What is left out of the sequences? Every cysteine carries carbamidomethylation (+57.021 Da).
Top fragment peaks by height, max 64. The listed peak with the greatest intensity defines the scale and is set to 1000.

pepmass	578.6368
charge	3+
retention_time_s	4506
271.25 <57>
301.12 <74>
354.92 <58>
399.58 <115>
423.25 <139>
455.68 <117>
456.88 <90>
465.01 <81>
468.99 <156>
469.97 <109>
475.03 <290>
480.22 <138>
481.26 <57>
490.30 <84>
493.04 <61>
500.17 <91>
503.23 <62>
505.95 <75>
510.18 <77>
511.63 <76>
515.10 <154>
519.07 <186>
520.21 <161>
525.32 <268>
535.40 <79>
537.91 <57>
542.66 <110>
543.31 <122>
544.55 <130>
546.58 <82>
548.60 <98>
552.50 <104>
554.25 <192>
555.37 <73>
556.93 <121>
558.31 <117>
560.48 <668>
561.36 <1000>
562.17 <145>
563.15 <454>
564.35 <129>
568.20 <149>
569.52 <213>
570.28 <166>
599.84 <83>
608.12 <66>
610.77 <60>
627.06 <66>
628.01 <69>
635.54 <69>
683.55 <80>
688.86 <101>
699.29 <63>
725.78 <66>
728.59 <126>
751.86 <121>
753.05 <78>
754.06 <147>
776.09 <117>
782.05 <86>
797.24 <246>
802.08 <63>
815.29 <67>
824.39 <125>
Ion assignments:
y3 423.25
b9++ 455.68
y4 480.22
y4 isotope 481.26
y9++ 519.07
y10++ 554.25
b12++ 628.01
y14++ 751.86
y7 824.39
Top hit: ACQPLGAVLCALGFEK
Conf.: very high, 99%
Formula: C76H124N20O22S2; Matched intensity: 13%; Bond coverage: 6 of 15; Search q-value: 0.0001; Observed mass: 1732.889 Da; Residues the ladder does not order: A1-C2, Q3-G6, V8-L9, C10-L12, F14-K16

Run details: Label-free quantitative proteomics of the free-living diazotroph Azotobacter chroococcum grown under nitrogen-fixing (diazotrophic) and/or phosphorus-mobilizing conditions. Cells were sampled at matched growth and consumption rates to compare proteome changes between conditions. The dataset was later reanalysed to test how statistical methods affect functional enrichment. The sample: organism: Azotobacter chroococcum; strain: NCIMB 8003; material: cells. Protein cleavage by trypsin. Mass spectrometer: Orbitrap Fusion. Fragmentation method: CID. MS2 resolution: low (0.5 m/z tolerance).